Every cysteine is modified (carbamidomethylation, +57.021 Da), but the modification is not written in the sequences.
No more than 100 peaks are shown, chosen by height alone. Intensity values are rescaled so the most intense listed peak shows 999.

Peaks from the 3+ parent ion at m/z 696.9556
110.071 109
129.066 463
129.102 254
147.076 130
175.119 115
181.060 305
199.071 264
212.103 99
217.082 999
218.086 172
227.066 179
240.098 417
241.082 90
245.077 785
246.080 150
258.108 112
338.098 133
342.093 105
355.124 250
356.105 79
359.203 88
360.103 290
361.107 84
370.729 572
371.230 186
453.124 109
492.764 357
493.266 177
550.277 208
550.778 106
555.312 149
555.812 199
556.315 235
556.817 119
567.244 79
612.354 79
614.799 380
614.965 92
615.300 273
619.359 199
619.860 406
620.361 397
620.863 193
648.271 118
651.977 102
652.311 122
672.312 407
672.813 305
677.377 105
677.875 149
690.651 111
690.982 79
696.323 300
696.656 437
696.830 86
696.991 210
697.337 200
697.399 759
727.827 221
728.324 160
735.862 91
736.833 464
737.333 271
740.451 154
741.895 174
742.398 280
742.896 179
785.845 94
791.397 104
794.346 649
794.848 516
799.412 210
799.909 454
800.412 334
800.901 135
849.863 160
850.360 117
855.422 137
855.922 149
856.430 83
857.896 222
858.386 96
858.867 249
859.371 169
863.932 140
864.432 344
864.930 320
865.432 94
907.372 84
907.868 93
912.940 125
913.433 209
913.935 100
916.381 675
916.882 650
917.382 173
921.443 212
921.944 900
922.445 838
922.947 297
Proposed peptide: EQDEDEDEDEDKPRPSR (confidence 99%)
Modifications: none; Chemical formula: C81H125N25O40; Theoretical neutral mass: 2087.8516 Da; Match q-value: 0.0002; Order taken from the database: E1-Q2, E10-D11, P13-R14, P15-S16
Ions assigned:
m/z 175.12: y1
m/z 240.10: b2-H2O
m/z 241.08: b2-NH3
m/z 258.11: b2
m/z 342.09: internal DED-H2O
m/z 355.12: b3-H2O
m/z 356.11: b3-NH3
m/z 359.20: y3
m/z 360.10: internal DED
m/z 361.11: internal DED+i
m/z 370.73: y6^2
m/z 371.23: y6^2+i
m/z 492.76: y8^2
m/z 493.27: y8^2+i
m/z 550.28: y9^2
m/z 550.78: y9^2+i
m/z 612.35: y5
m/z 614.80: y10^2
m/z 615.30: y10^2+i
m/z 672.31: y11^2
m/z 672.81: y11^2+i
m/z 727.83: y12-H2O^2
m/z 728.32: y12-H2O^2+i
m/z 736.83: y12^2
m/z 737.33: y12^2+i
m/z 740.45: y6
m/z 794.35: y13^2
m/z 794.85: y13^2+i
m/z 849.86: y14-H2O^2
m/z 850.36: y14-H2O^2+i
m/z 858.87: y14^2
m/z 859.37: y14^2+i
m/z 907.37: y15-H2O^2
m/z 907.87: y15-H2O^2+i
m/z 916.38: y15^2
m/z 916.88: y15^2+i
m/z 917.38: y15^2+2i

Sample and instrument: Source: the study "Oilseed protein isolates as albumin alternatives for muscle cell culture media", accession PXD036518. Proteins were digested with trypsin. The measurements used Orbitrap Exploris 480 as the mass spectrometer and HCD for fragmentation.